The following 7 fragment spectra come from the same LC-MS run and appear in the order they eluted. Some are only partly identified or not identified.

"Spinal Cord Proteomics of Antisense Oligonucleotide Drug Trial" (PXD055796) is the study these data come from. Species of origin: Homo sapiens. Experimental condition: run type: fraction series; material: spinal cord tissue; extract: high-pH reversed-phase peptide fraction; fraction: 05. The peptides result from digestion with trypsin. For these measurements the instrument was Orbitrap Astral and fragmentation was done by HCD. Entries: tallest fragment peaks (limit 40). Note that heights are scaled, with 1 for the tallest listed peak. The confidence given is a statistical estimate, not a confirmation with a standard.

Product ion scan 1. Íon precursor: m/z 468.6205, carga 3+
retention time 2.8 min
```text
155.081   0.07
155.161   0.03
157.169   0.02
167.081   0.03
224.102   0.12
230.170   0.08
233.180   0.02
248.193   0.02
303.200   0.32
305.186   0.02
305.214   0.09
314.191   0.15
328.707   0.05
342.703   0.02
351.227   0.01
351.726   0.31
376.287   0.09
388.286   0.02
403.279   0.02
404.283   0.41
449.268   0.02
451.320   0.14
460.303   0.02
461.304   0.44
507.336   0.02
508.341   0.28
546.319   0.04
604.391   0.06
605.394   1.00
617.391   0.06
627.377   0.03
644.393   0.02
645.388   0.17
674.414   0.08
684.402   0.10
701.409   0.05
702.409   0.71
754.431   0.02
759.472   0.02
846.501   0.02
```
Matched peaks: 605.394: y3; 702.409: b5; 461.304: b2; 404.283: b1; 303.200: y3(2+); 351.726: y4(2+); 508.341: y2; 645.388: b4; 451.320: y1; 684.402: b5-18; 376.287: a1; 305.214: whole tag; 674.414: a5; 155.081: internal GP; 617.391: a4; 627.377: b4-18; 759.472: y5; 846.501: y6
Candidates: {"[+304.2071]-VGPSGPPGK[+304.2071]": "99%"}
Elemental formula: C51[13C]14H108N12[15N]4O17
Protein match: Collagen alpha-1(III) chain (COL3A1, P02461)
Cleavage: one end was not made by the enzyme

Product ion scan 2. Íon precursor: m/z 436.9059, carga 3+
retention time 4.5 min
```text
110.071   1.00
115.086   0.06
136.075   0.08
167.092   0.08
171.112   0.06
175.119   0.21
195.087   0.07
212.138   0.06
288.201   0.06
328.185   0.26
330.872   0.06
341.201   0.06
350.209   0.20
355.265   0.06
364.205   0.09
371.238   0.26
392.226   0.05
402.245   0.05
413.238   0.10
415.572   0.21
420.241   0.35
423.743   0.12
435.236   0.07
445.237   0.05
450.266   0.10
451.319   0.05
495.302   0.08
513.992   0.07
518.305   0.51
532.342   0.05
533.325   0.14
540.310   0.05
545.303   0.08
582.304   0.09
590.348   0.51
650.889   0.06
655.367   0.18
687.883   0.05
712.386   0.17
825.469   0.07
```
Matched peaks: 110.071: immonium H; 518.305: y4-64; 590.348: b3; 420.241: b1; 371.238: y3-64; 175.119: y1; 415.572: p-64(3+); 655.367: y5-64; 712.386: y6-64; 533.325: b2; 413.238: y7-64(2+); 582.304: y4; 364.205: b4(2+); 167.092: internal GH-28; 195.087: internal GH; 435.236: y3; 825.469: y7-64; 288.201: y2; 171.112: internal LG; 445.237: y7(2+)
Candidates: {"[+304.2071]-DLGHFM[+15.9949]LR": "99%"}
Elemental formula: C52[13C]7H94N14[15N]2O15S
Protein match: Flavin reductase (NADPH) (BLVRB, P30043)
Cleavage: one end was not made by the enzyme

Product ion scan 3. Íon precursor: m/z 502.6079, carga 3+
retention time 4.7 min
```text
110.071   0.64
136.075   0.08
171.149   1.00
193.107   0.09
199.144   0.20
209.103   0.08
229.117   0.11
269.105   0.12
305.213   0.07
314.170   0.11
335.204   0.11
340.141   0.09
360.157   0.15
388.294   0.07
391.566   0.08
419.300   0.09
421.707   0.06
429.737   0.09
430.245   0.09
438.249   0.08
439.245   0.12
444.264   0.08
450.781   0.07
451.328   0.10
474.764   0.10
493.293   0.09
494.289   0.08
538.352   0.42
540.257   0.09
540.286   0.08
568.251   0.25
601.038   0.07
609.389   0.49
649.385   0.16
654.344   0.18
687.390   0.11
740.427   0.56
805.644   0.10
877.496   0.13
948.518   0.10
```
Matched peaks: 171.149: a2; 110.071: immonium H; 740.427: y4; 609.389: y3; 538.352: y2; 199.144: b2; 654.344: y9(2+); 360.157: internal DLM; 877.496: y5; 269.105: internal HM; 439.245: y5(2+); 229.117: internal DL; 314.170: b3; 451.328: y1; 474.764: y6(2+); 948.518: y6; 340.141: internal MAH; 430.245: y5-18(2+); 209.103: internal AH; 540.286: y7(2+); 305.213: whole tag
Candidates: {"VVDLMAHMASK[+304.2071]": "99%"}
Elemental formula: C59[13C]7H113N15[15N]2O18S2
Protein match: Glyceraldehyde-3-phosphate dehydrogenase (GAPDH, P04406)

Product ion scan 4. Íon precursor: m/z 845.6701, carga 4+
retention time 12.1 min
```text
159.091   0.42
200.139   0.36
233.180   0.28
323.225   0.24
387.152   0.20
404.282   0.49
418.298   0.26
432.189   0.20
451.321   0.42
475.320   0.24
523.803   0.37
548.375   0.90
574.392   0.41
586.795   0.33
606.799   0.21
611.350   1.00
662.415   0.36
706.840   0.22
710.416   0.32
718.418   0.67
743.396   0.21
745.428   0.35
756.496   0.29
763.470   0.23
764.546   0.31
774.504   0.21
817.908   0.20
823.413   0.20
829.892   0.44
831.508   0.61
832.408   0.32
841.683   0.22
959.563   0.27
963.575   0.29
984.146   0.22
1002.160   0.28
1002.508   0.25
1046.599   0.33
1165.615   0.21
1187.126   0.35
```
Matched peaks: 611.350: y2; 718.418: b3; 831.508: b4; 404.282: b1; 451.321: y1; 159.091: immonium W; 1046.599: b6; 710.416: y3; 959.563: b5; 432.189: internal C[+57.0215]SAL
Candidates: {"[+304.2071]-VWQIQSC[+57.0215]SALTGEGVQDGM[+15.9949]NWVC[+57.0215]K[+304.2071] selected as M+2": "85%"}
Elemental formula: C133[13C]14H231N35[15N]4O45S3
Protein match: ADP-ribosylation factor-like protein 3 (ARL3, P36405)

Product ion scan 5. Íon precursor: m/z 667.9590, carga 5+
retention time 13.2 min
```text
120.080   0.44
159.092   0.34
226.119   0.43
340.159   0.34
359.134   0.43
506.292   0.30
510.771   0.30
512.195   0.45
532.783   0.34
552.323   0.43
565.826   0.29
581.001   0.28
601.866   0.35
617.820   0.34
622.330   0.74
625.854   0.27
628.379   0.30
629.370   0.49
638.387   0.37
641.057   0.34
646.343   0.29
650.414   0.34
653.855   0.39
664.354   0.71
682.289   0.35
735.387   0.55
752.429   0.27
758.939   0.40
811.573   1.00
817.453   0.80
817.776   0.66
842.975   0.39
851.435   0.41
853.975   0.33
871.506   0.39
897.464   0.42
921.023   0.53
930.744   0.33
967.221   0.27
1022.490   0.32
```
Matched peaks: 664.354: b5; 552.323: y7(2+); 601.866: y8(2+); 159.092: immonium W; 1022.490: b8; 628.379: y9-18(2+); 506.292: b3; 646.343: b5-18; 581.001: y13(3+)
Candidates: {"[+304.2071]-GSGSAGWDVIQMTPQEIAVNLRPGDK[+304.2071] selected as M+1": "60%"}

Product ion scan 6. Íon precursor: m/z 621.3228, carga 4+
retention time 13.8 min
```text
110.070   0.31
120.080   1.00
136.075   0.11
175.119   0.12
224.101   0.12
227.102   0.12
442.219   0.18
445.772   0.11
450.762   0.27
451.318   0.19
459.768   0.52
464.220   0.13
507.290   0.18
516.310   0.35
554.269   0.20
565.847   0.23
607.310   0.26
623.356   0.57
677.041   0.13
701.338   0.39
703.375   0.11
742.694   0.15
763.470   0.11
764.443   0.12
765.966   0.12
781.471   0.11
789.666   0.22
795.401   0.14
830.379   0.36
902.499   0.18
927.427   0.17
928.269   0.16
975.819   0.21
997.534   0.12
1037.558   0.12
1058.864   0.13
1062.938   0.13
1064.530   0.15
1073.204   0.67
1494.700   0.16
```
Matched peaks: 120.080: immonium F; 623.356: b8(2+); 459.768: b5(2+); 701.338: y6; 830.379: y7; 516.310: b6(2+); 110.070: immonium H; 450.762: b5-18(2+); 565.847: b7(2+); 554.269: y5; 927.427: y8; 464.220: y8(2+); 175.119: y1; 227.102: internal PE; 781.471: b4; 763.470: b4-18; 136.075: immonium Y
Candidates: {"[+304.2071]-ILYSHLVDYFPEFD[-18.0106]GPQR": "85%"}
Elemental formula: C112[13C]7H169N25[15N]2O31
Protein match: Guanine nucleotide-binding protein subunit alpha-11 (GNA11, P29992)

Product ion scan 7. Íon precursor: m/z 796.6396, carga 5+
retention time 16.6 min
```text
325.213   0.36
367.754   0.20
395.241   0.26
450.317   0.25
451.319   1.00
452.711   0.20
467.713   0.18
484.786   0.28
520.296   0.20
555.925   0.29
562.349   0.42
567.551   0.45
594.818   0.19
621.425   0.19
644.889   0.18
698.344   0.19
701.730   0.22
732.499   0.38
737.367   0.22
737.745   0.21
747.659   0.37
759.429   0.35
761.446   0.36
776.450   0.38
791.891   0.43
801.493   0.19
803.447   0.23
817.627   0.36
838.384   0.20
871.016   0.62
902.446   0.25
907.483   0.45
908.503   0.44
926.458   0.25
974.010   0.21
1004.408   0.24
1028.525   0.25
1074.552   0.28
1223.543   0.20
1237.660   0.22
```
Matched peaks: 451.319: y1; 871.016: y14(2+); 907.483: b6; 908.503: y6; 562.349: b3; 776.450: b5; 325.213: y3(2+)
Candidates: {"[+304.2071]-VASVDMGPQQLPDGQSLPIPPVILAELGSDPTK[+304.2071] selected as M+1": "60%"}